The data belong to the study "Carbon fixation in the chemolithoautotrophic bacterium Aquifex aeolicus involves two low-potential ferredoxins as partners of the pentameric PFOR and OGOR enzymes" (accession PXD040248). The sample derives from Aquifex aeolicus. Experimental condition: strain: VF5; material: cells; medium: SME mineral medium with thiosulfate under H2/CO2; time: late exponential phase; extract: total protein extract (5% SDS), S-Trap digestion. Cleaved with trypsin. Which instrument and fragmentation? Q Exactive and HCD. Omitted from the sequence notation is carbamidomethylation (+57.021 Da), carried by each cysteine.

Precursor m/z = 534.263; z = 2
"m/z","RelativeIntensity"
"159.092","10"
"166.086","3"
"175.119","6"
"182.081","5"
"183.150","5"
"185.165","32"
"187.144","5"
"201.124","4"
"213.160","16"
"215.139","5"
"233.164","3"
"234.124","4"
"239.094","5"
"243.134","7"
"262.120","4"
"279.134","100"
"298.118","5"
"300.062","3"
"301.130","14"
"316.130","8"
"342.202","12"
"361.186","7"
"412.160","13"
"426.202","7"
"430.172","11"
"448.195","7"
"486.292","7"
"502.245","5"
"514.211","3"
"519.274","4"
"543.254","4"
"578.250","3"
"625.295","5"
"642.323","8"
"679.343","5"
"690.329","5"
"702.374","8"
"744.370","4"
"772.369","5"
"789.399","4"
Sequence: VLEWNFPY
Confidence: almost certain, 98%
Could also be: nothing close
PTMs: none | Calculated monoisotopic mass: 1066.5124 Da | Backbone bonds with an ion: 5 of 7 | Species: Aquifex aeolicus | Observed mass: 1066.511 Da | Order taken from the database: V1-L2, W4-N5
Peak assignments: imm(W) = 159.092, y_1 = 182.081, a_2 = 185.165, b_2 = 213.160, int(LE-CO) = 215.139, int(NF-CO) = 234.124, int(LE) = 243.134, int(NF) = 262.120, y_2 = 279.134, int(EW-H2O) = 298.118, int(WN) = 301.130, int(EW) = 316.130, b_3 = 342.202, int(EWN-H2O) = 412.160, y_3 = 426.202, int(EWN) = 430.172, int(WNF) = 448.195, int(LEWN) = 543.254, b_5-NH3 = 625.295, b_5 = 642.323, b_6-NH3 = 772.369, b_6 = 789.399